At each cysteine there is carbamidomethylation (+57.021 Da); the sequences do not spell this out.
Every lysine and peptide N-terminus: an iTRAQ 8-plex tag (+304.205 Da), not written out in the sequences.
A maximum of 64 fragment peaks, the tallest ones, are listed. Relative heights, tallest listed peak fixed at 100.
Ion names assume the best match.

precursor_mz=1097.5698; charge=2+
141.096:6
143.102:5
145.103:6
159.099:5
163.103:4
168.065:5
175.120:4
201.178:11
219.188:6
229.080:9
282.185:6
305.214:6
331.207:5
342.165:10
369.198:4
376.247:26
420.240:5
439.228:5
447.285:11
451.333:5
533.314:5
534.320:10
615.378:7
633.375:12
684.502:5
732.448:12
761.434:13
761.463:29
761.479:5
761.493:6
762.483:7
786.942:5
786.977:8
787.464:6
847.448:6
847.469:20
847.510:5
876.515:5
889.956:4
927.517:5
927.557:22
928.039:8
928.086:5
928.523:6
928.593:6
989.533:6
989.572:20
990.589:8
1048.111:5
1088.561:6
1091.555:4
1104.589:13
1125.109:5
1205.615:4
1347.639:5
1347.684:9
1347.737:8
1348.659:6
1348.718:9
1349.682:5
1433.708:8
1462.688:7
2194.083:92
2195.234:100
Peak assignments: 175.12 y(1) +R | 331.21 y(3) +VG | 761.46 y(7) | 989.57 y(9) +LD | 1104.59 y(10) +D | 1347.68 y(13) +GAD | 1462.69 y(14) +D | 376.25 b(1) +A | 447.29 b(2) +A | 534.32 b(3) +S | 633.38 b(4) +V | 732.45 b(5) +V | 847.47 b(6) +D | 1205.62 b(10) | 1433.71 b(12) +LD | 615.38 b(4)-H2O | 1088.56 precursor-H2O²⁺
Best candidate: AASVVDGADDLDFGLLVGR, probability 0.99
PTMs: only the fixed ones | Error: -15.2 ppm | Explained intensity: 30% | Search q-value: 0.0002 | Observed mass: 2193.125 Da | Stretches of unproven order: G7-D9, L11-D12, F13-L16, V17-G18

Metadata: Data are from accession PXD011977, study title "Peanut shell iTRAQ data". Derived from Arachis hypogaea. Conditions of this sample: run type: fraction series; material: shell; extract: high-pH reversed-phase peptide fraction; itraq channels: mixed treatment conditions. For digestion, trypsin was used. The instrument used was TripleTOF 5600.